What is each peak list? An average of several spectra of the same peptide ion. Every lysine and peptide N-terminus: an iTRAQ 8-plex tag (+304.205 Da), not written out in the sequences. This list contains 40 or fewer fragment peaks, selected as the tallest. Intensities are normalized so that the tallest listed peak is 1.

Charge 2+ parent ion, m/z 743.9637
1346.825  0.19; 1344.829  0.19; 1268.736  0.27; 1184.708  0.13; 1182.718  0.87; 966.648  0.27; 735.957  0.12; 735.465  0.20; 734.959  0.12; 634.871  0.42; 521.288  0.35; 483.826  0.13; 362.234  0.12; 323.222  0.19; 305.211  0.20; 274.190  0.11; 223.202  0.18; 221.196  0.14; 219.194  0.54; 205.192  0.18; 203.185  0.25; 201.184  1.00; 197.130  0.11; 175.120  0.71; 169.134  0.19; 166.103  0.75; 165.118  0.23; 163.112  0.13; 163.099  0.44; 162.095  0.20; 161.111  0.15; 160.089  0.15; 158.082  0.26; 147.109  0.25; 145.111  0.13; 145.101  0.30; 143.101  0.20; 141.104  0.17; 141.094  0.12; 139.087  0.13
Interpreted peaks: y1 (175.120) | y2 (274.190) | y5 (966.648) | y5(2+) (483.826) | b2 (521.288) | prec-18(2+) (734.959) | prec-17(2+) (735.465) | whole tag (305.211) | prec-17(2+) M+1 (735.957)
What it could be: {"TDKFIVR": "98%"}
Elemental formula: C54[13C]14H115N17[15N]2O17; Bonds covered: 3 of 6; Stretches of unproven order: T1-D2, K3-I5

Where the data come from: Organism of origin: Escherichia coli. Fragmentation was carried out by HCD.